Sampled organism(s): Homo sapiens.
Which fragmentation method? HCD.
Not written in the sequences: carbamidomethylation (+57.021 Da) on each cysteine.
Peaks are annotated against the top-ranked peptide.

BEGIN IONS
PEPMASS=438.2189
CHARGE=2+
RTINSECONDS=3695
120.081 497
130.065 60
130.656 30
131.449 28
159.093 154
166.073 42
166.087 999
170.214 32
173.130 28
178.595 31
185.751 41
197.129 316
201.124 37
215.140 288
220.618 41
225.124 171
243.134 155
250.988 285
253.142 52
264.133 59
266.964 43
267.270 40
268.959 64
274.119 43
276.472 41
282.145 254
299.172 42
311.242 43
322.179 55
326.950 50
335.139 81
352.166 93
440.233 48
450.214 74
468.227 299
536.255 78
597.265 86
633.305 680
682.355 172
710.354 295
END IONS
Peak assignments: 120.081 -> imm F; 159.093 -> imm W; 166.087 -> y1; 215.140 -> a2; 225.124 -> b2-18; 243.134 -> b2; 264.133 -> int. PPS-18; 274.119 -> int. SW; 282.145 -> int. PPS; 322.179 -> b3-18; 352.166 -> y2; 468.227 -> int. PPSW; 536.255 -> y4; 633.305 -> y5; 682.355 -> a6; 710.354 -> b6
Hits:
#1 ELPPSWF	0.90
Mods: none; Error: +0.8 ppm; Bonds covered: 4 of 6; Protein match: Trafficking protein particle complex subunit 9 (TRAPPC9, Q96Q05); Protein positions: 1128-1134; Residues whose order the peaks leave open: E1-L2, P4-S5